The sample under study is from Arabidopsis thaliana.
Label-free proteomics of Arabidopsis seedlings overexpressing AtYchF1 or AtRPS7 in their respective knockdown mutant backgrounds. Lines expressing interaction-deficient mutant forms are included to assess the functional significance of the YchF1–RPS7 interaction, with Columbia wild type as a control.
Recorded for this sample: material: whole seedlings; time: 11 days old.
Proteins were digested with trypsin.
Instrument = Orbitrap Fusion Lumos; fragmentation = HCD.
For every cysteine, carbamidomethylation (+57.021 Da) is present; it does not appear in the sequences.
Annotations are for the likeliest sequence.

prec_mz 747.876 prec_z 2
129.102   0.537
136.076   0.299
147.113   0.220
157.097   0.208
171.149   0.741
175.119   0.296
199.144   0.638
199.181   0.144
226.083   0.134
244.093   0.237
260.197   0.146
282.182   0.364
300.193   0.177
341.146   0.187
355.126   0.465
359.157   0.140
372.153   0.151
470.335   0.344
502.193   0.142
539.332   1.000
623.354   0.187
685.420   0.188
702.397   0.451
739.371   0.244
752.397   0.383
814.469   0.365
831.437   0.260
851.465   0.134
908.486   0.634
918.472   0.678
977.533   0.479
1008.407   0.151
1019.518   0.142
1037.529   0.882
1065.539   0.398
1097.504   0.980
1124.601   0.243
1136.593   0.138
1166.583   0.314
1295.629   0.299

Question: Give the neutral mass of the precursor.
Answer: 1493.737 Da, where the mass equals 2 times (m/z − 1.00728).

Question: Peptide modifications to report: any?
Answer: No modifications to list.

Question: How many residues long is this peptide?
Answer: Residues: 14.

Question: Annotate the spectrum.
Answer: 175.119: y1+ +R | 623.354: y5+ | 752.397: y6+ +E | 851.465: y7+ +V | 908.486: y8+ +G | 1037.529: y9+ +E | 1136.593: y10+ +V | 157.097: b2+ +GV | 359.157: b4+ +DS | 1019.518: y9-H2O+ | 341.146: b4-H2O+ | 129.102: a2+ | 739.371: precursor-NH3++ | 136.076: imm Y

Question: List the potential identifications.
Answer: GVDSVEGVEATLYR
Conf.: very strong
Likely co-fragmented peptide: QDQFYETNPLLK, charge 2, m/z 748.38; its peaks: 147.113: y1+ | 244.093: b2+ | 260.197: y2+ | 372.153: b3+ | 470.335: y4+ | 814.469: y7+ | 977.533: y8+ | 1124.601: y9+